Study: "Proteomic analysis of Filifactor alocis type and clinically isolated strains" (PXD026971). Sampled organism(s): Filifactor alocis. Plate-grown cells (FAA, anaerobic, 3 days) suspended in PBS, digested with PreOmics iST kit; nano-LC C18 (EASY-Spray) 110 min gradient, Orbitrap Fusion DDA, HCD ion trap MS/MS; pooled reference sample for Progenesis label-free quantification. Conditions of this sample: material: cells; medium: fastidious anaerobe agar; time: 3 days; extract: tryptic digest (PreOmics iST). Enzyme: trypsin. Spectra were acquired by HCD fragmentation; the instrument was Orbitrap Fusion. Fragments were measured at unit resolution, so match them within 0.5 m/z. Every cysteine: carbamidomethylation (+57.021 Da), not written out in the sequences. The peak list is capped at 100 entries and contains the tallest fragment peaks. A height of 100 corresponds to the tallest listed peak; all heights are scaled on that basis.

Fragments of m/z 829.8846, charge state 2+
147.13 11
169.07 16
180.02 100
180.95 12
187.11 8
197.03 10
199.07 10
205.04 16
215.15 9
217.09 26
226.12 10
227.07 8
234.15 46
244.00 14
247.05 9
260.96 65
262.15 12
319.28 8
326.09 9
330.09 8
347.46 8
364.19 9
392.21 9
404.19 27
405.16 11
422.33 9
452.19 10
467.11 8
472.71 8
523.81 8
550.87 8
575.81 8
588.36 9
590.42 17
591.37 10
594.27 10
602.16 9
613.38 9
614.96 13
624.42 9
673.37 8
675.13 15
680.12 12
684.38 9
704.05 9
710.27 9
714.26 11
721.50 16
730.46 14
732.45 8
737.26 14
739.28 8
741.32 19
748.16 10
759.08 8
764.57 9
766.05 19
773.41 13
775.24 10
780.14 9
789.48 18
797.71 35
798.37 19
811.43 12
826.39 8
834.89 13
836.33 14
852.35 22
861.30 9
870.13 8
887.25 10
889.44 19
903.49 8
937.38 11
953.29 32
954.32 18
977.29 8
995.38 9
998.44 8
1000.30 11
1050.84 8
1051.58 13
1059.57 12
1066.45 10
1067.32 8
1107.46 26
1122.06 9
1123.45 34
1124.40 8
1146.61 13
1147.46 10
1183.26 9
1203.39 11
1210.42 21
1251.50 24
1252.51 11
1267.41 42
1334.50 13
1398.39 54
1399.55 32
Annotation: 147.13 [y1], 234.15 [y2], 404.19 [y4], 737.26 [y6], 852.35 [y7], 953.29 [y8], 1066.45 [y9], 1123.45 [y10], 1210.42 [y11], 1267.41 [y12], 1398.39 [y13], 773.41 [y14^2], 260.96 [b2], 392.21 [b3], 330.09 [y3-NH3], 364.19 [a3], 954.32 [y8 isotope], 1067.32 [y9 isotope], 1124.40 [y10 isotope], 1399.55 [y13 isotope]
Matches: {"LM(ox)MGSGLTDM(ox)WGISK": "98%"}
Modifications: oxidation on M2 and oxidation on M10
Molecular formula: C70H115N17O23S3
Monoisotopic mass: 1657.7514 Da
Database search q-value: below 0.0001
Protein: Glutaconate CoA-transferase subunit A (gctA, D6GTN1)
Location: 124-138
Measured neutral mass: 1657.755 Da